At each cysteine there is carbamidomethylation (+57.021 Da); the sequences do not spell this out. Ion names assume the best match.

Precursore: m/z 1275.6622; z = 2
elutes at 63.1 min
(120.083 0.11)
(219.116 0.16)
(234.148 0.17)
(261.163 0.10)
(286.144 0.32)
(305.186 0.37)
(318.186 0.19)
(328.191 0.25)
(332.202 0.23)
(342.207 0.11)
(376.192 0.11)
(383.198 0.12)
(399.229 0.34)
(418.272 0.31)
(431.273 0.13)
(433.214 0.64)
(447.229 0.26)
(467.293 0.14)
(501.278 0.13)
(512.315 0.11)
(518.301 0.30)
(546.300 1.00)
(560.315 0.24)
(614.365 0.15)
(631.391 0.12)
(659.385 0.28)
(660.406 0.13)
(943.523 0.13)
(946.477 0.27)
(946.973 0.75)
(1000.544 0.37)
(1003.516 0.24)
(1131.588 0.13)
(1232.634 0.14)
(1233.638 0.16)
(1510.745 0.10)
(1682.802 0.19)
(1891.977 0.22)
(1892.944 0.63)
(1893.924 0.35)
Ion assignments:
y2 +SK 234.148
y3 +A 305.186
y4 +I 418.272
y9 943.523
y10 +G 1000.544
y11 +M 1131.588
y12 +T 1232.634
y18^2 946.477
b3 +IDV 328.191
b4 +A 399.229
b5 +F 546.300
b6 +L 659.385
a5 518.301
a6 631.391
internal-DVA 286.144
internal-VAF 318.186
internal-AFL 332.202
internal-PIGD 383.198
internal-VAFL 431.273
internal-DVAF 433.214
imm(F) 120.083
y12+i 1233.638
Sequences that fit:
1) IDVAFLPIGDNYTMGPEEAVIASK | 90%
Mods: none
Chemical formula: C115H180N26O37S
Theoretical neutral mass: 2549.2723 Da
Precursor error: +14.7 ppm
Intensity explained: 60%
Bonds covered: 11 of 23
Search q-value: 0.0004
From protein: UPF0173 metal-dependent hydrolase CKN69_12345 (CKN69_12345, A0A5F0MD53)
Protein's organism: Carnobacterium divergens
Neutral mass: 2549.310 Da
Order not shown by the fragments: I1-V3, P7-Y12, P16-V20, S23-K24

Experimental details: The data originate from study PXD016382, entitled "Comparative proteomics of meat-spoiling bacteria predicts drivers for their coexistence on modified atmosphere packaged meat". Experimental condition: material: bacterial cells; medium: meat simulation medium; time: exponential growth phase. Enzyme: trypsin. Which instrument and fragmentation? Q Exactive HF-X and HCD.